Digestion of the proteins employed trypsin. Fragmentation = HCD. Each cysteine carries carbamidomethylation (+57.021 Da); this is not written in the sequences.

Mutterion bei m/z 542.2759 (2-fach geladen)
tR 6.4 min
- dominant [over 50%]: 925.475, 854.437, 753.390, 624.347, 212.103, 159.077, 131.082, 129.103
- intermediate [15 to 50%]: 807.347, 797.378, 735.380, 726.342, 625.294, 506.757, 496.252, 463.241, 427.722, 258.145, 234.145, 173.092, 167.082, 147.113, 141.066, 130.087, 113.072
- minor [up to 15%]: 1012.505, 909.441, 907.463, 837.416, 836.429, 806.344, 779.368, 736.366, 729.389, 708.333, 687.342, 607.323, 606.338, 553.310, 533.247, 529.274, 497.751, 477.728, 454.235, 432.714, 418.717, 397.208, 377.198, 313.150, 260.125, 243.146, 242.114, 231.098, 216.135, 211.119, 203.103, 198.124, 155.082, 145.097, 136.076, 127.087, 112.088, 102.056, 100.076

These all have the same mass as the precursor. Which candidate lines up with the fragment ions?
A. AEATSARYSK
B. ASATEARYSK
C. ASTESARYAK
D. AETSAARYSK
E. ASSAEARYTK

Answer: B
Per candidate, the matched b and y ions number 8 for A, 15 for B, 7 for C, 8 for D and 6 for E.

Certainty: 99%
Annotated peaks:
m/z 102.056: imm(E)
m/z 112.088: imm(R-NH3)
m/z 129.103: y1-H2O
m/z 130.087: y1-NH3
m/z 131.082: a2
m/z 136.076: imm(Y)
m/z 141.066: b2-H2O
m/z 145.097: internal AT-CO
m/z 147.113: y1
m/z 155.082: internal AT-H2O
m/z 159.077: b2
m/z 173.092: internal AT
m/z 203.103: internal TE-CO
m/z 212.103: b3-H2O
m/z 216.135: y2-H2O
m/z 231.098: internal TE
m/z 234.145: y2
m/z 242.114: internal SAT-H2O
m/z 260.125: internal SAT
m/z 313.150: b4-H2O
m/z 377.198: y6(2+)
m/z 397.208: y3
m/z 418.717: y7-H2O(2+)
m/z 427.722: y7(2+)
m/z 454.235: y8-H2O(2+)
m/z 463.241: y8(2+)
m/z 497.751: y9-H2O(2+)
m/z 506.757: y9(2+)
m/z 553.310: y4
m/z 606.338: y5-H2O
m/z 607.323: y5-NH3
m/z 624.347: y5
m/z 687.342: b7
m/z 735.380: y6-H2O
m/z 736.366: y6-NH3
m/z 753.390: y6
m/z 836.429: y7-H2O
m/z 837.416: y7-NH3
m/z 854.437: y7
m/z 907.463: y8-H2O
m/z 925.475: y8
m/z 1012.505: y9